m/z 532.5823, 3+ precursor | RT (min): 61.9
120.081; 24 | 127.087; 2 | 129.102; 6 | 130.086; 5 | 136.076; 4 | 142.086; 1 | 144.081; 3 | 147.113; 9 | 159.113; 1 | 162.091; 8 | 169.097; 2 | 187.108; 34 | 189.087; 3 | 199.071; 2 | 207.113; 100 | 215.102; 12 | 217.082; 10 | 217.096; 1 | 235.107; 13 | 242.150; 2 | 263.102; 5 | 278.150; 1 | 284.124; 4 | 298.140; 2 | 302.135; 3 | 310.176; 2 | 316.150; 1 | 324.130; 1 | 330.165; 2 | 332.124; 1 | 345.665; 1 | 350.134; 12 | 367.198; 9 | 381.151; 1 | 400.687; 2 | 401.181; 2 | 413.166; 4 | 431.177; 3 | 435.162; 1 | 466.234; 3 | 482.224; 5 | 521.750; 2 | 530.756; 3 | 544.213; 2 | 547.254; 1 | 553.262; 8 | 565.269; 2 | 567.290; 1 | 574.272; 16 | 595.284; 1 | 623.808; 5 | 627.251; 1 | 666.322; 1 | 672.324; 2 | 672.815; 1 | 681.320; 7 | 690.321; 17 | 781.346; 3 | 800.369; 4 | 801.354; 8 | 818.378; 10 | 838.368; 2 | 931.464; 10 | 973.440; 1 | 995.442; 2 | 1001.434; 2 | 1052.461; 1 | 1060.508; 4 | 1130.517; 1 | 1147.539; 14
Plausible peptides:
1) SFDVSEIQHADGYK: 99%
Monoisotopic mass: 1594.7264 Da | Precursor mass error: -0.8 ppm | Matched intensity: 90% | Protein: 28S ribosomal protein S35, mitochondrial (LOC113508990, A0A7E5X5V2) | Species: Trichoplusia ni | Measured neutral mass: 1594.725 Da | Residues whose order the peaks leave open: S1-F2
Matched peaks: 120.081 [imm(F)] | 129.102 [y1-H2O] | 130.086 [y1-NH3] | 136.076 [imm(Y)] | 147.113 [y1] | 159.113 [int VS-CO] | 169.097 [int VS-H2O] | 187.108 [int VS] | 189.087 [int SE-CO] | 199.071 [int SE-H2O] | 207.113 [a2] | 215.102 [int DV] | 217.082 [int SE] | 217.096 [b2-H2O] | 235.107 [b2] | 242.150 [int IQ] | 263.102 [int FD] | 284.124 [int DVS-H2O] | 298.140 [int VSE-H2O] | 302.135 [int DVS] | 310.176 [y2] | 316.150 [int VSE] | 324.130 [int HAD] | 330.165 [int SEI] | 332.124 [b3-H2O] | 345.665 [y6 2+] | 350.134 [b3] | 367.198 [y3] | 381.151 [int HADG] | 400.687 [y7-H2O 2+] | 401.181 [y7-NH3 2+] | 431.177 [int DVSE] | 466.234 [y8 2+] | 482.224 [y4] | 521.750 [y9-H2O 2+] | 530.756 [y9 2+] | 553.262 [y5] | 565.269 [y10-H2O 2+] | 574.272 [y10 2+] | 623.808 [y11 2+] | 681.320 [y12 2+] | 690.321 [y6] | 800.369 [y7-H2O] | 801.354 [y7-NH3] | 818.378 [y7] | 931.464 [y8] | 1060.508 [y9] | 1130.517 [y10-NH3] | 1147.539 [y10]

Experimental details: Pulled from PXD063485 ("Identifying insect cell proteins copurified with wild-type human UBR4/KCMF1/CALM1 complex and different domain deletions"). The sample analysed here came from Trichoplusia ni. Experimental condition: strain: High Five cells; material: purified recombinant human UBR4/KCMF1/CALM1 complex with copurified insect proteins; extract: HisTrap affinity and size-exclusion purification. Proteolytic enzyme: trypsin. Recorded with HCD fragmentation (instrument: Orbitrap Exploris 480).